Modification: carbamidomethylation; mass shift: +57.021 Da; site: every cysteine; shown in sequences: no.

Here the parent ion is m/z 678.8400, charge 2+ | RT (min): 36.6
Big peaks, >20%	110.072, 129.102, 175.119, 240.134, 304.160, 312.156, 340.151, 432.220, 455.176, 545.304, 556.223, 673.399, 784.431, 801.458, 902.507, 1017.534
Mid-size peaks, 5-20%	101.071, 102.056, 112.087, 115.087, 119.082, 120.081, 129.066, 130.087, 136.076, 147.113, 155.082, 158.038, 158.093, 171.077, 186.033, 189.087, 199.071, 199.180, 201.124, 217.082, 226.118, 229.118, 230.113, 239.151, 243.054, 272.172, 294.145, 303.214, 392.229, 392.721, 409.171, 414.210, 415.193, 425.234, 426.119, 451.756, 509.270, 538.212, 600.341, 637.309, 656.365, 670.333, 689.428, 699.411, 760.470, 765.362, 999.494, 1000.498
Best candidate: [Gln->pyro-Glu]-QDIDTQKIQER (confidence 0.99)
Mass error: -2.0 ppm | Matched intensity: 66% | Species: Homo sapiens | Stretches of unproven order: Q1-I3
Peak identities: [(101.071, "imm(Q)"), (102.056, "imm(E)"), (112.087, "imm(R-NH3)"), (158.093, "y1-NH3"), (175.119, "y1"), (189.087, "internal DT-CO"), (199.071, "a2"), (201.124, "internal DI-CO"), (217.082, "internal DT"), (229.118, "internal DI"), (230.113, "internal TQ"), (304.160, "y2"), (312.156, "a3"), (340.151, "b3"), (392.229, "y6-H2O^2"), (392.721, "y6-NH3^2"), (414.210, "y3-H2O"), (415.193, "y3-NH3"), (432.220, "y3"), (451.756, "y7^2"), (455.176, "b4"), (509.270, "y8^2"), (538.212, "b5-H2O"), (545.304, "y4"), (556.223, "b5"), (670.333, "parent-NH3^2"), (673.399, "y5"), (784.431, "y6-NH3"), (801.458, "y6"), (902.507, "y7"), (1000.498, "y8-NH3"), (1017.534, "y8")]

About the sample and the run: Sample organism: Homo sapiens. Conditions of this sample: material: fibroblast cells; treatment: interleukin 1-beta; extract: nuclear protein fraction; method: data-dependent LC-MS/MS, Q Exactive, label-free. The digest was prepared with trypsin. Peptide fragmentation: HCD.